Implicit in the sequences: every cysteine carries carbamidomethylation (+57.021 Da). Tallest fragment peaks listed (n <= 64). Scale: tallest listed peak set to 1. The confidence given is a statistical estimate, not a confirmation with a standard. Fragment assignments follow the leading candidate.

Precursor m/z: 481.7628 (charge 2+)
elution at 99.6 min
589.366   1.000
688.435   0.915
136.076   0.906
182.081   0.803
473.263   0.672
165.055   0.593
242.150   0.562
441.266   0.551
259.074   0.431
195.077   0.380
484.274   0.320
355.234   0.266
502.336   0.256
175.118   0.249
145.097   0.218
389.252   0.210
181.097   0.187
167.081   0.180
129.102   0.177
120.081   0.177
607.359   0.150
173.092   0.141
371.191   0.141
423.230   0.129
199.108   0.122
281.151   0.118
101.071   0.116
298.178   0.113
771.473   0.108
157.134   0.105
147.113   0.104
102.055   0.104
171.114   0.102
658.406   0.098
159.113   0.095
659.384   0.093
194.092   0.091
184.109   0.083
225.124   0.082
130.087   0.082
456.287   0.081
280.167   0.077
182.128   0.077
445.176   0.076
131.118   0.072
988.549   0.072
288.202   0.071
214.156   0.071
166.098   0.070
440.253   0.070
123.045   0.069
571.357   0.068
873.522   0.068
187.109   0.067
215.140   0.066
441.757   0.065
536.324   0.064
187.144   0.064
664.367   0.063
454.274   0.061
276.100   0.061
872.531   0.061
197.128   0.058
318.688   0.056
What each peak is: y1 182.08, y2 281.15, b2 242.15, b3 355.23, b4 484.27, b2-NH3 225.12, b6-H2O 664.37, a2 214.16, int(PTV-H2O) 280.17, int(PTV) 298.18, int(QLE) 371.19, Q immonium 101.07, E immonium 102.06, Y immonium 136.08
Best match: IQLEPTVY
Confidence: very strong, 98%
Mods: none | Elemental formula: C45H71N9O14 | Share of listed intensity explained: 29% | Backbone bonds with an ion: 5 of 7 | From protein: Mitochondrial phosphate carrier protein (MIR1, P23641) | Protein positions: 45-52 | Residues the ladder does not order: I1-Q2, P5-T6

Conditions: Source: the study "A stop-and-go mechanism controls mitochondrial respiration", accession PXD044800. The sample material stems from Saccharomyces cerevisiae. The sample: material: mitochondria. The peptides come from proteins digested with trypsin. MS used: Orbitrap Exploris 480.